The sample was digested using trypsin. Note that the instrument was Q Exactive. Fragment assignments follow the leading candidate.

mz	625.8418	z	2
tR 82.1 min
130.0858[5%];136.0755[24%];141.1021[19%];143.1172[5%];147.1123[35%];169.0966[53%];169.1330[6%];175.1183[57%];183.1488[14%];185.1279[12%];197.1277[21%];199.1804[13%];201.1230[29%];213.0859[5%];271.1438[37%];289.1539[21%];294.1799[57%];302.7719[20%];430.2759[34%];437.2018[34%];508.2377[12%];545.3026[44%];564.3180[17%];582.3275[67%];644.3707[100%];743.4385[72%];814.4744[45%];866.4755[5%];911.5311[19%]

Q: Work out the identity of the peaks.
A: y1 +R at 175.1183, y4 +LAA at 430.2759, y5 +D at 545.3026, y6 +V at 644.3707, y7 +V at 743.4385, y8 +A at 814.4744, y9 +P at 911.5311, b4 at 437.2018, b5 +A at 508.2377, internal-PA-CO at 141.1021, internal-PA at 169.0966, internal-LA at 185.1279

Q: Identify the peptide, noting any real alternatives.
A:
#1 (pyro)-QDLPAVVDLAAR (99%)

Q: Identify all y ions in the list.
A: y1, y4, y5, y6, y7, y8 and y9.

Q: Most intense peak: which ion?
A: Ion y6 is the peak at m/z 644.3707: the last 6 residues (VDLAAR), charge 1+.